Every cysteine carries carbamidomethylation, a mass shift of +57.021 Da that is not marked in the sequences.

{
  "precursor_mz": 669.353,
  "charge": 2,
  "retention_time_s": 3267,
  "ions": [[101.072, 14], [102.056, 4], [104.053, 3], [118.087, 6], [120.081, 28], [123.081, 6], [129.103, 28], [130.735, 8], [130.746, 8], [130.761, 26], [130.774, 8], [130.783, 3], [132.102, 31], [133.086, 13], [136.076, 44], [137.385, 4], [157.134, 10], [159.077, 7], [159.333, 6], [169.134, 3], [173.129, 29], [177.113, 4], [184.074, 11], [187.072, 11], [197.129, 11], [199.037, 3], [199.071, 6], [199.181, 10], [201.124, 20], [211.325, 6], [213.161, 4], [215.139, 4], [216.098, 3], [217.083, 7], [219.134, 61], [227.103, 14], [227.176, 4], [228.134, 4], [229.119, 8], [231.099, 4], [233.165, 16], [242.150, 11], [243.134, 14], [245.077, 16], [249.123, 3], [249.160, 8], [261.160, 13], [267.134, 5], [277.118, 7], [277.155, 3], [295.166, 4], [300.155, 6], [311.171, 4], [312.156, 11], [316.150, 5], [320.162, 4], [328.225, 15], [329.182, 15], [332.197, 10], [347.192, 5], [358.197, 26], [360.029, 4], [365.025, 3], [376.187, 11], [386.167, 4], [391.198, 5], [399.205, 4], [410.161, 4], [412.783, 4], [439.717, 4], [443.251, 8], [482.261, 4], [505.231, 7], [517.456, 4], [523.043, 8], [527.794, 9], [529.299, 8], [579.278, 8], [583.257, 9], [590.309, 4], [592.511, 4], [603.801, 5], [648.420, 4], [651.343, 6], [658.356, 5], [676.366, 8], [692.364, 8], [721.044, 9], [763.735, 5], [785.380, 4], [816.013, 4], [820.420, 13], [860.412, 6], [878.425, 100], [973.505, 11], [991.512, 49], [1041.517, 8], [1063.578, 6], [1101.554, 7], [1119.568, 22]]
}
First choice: GEIKTFSDLQSL, probability 0.99
Chemical formula: C59H96N14O21
Calculated mass: 1336.6874 Da
Matched intensity: 41%
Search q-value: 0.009
Species: Homo sapiens
Precursor neutral mass: 1336.691 Da
What each peak is:
101.072 immonium Q
102.056 immonium E
120.081 immonium F
132.102 y1
159.077 a2
187.072 b2
201.124 y2-H2O
219.134 y2
300.155 b3
316.150 internal-SDL
329.182 y3-H2O
347.192 y3
439.717 b8++
443.251 y4-NH3
529.299 b5
603.801 b11++
658.356 b6-H2O
676.366 b6
860.412 b8-H2O
878.425 b8
973.505 b9-H2O
991.512 b9
1101.554 b10-H2O
1119.568 b10

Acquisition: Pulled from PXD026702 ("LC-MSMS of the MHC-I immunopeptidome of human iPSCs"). The sample is from Homo sapiens. The sample: strain: hiPSC22; material: cells; treatment: interferon gamma; dose: 40 ng/mL; time: 72 hours; extract: MHC class I immunoprecipitation (W6/32). No protease step here; the peptides were measured undigested. MS instrument: Q Exactive HF.